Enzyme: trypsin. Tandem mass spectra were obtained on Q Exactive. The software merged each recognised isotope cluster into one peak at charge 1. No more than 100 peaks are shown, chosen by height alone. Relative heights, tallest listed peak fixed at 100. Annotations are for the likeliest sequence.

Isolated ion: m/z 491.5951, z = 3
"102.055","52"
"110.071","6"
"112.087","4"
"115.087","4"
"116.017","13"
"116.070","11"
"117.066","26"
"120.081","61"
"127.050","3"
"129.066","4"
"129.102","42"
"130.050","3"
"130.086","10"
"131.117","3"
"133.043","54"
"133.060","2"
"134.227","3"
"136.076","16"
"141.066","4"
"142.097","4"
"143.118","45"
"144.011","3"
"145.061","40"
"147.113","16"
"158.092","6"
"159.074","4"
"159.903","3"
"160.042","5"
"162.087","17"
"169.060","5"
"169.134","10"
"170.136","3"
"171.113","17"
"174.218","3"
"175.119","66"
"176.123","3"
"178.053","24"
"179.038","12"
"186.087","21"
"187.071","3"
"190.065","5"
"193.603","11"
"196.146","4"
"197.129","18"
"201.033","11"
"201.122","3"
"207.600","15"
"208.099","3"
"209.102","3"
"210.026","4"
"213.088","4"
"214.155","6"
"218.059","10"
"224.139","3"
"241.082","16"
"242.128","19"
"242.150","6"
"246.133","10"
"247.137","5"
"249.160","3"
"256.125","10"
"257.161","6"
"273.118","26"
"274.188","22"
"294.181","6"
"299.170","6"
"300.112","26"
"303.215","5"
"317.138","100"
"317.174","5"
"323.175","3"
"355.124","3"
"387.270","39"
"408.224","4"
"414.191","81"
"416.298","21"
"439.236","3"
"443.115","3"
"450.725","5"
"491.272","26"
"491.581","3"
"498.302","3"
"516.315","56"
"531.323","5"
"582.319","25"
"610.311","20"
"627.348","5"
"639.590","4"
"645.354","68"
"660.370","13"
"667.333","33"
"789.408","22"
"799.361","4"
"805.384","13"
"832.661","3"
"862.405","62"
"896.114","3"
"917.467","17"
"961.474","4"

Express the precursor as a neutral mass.
1471.763 Da, which is the difference m/z − 1.00728 multiplied by 3.

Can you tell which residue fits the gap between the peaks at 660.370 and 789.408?
The peaks are 129.038 apart, matching glutamate (E) with residue mass 129.043.

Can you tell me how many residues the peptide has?
The peptide has 13 residues.

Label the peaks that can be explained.
| m/z | ion |
|---|---|
| 102.055 | imm. E |
| 112.087 | imm. R-NH3 |
| 117.066 | a2 |
| 127.050 | b2-H2O |
| 129.102 | y1-H2O |
| 130.086 | y1-NH3 |
| 145.061 | b2 |
| 147.113 | y1 |
| 257.161 | y4-H2O^2 |
| 273.118 | b3 |
| 303.215 | y2 |
| 416.298 | y3 |
| 450.725 | y7-NH3^2 |
| 531.323 | y4 |
| 660.370 | y5 |
| 667.333 | b7-NH3 |
| 789.408 | y6 |
| 917.467 | y7 |

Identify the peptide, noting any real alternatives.
SGQLGIQEEDLRK, secure, 99%

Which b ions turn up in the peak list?
b2 and b3.

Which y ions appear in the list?
y1, y2, y3, y4, y5, y6 and y7.

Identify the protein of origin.
Secretogranin-2 (SCG2, P13521), residues 285 to 297.